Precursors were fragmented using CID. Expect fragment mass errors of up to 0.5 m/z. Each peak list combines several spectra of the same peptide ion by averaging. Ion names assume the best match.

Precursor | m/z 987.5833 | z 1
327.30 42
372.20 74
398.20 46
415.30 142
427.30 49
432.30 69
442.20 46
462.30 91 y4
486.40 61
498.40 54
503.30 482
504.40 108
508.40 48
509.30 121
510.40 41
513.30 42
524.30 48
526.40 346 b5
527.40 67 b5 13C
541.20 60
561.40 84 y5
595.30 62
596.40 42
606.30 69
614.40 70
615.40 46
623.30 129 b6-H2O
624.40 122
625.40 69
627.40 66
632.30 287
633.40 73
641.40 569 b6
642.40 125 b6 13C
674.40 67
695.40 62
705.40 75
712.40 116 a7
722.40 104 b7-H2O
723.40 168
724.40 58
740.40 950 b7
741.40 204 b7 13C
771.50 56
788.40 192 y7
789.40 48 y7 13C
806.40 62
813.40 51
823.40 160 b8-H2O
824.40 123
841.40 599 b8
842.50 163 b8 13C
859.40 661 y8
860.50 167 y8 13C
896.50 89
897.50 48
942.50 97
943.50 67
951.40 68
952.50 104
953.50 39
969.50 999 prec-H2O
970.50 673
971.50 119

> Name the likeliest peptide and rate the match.
  KANLVDVTK, 0.99

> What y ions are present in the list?
y4, y5, y7 and y8.

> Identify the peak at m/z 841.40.
That's b8 at m/z 841.40, in other words the first 8 residues (KANLVDVT), charge 1+.

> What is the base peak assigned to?
The signal at m/z 969.50 is annotated prec-H2O: the whole peptide after loss of water.